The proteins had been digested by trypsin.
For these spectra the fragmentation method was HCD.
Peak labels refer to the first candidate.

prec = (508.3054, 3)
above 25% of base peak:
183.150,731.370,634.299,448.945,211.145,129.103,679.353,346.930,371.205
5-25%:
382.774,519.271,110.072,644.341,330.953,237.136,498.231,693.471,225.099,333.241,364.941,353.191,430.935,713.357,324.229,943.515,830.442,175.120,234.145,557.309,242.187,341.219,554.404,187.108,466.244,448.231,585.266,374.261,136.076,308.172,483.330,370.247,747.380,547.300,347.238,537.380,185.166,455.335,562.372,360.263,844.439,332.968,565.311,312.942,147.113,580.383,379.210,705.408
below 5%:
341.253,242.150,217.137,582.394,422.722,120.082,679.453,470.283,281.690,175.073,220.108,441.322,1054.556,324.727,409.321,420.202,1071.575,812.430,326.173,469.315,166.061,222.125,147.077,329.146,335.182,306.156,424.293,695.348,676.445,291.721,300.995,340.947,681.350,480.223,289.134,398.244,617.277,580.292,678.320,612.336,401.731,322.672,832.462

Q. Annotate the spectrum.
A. 147.113 [y1], 234.145 [y2], 371.205 [y3], 557.309 [y5], 644.341 [y6], 322.672 [y6^2], 731.370 [y7], 830.442 [y8], 943.515 [y9], 1071.575 [y10], 211.145 [b2], 324.229 [b3], 580.383 [b5], 693.471 [b6], 347.238 [b6^2], 129.103 [y1-H2O], 353.191 [y3-H2O], 713.357 [y7-H2O], 812.430 [y8-H2O], 1054.556 [y10-NH3], 562.372 [b5-H2O], 281.690 [b5-H2O^2], 676.445 [b6-NH3], 183.150 [a2], 341.219 [int QLV], 370.247 [int LKQ], 469.315 [int KQLV], 483.330 [int ILKQ], 110.072 [imm. H]

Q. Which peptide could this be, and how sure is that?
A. {"PILKQLVSSSVHSK": "99%"}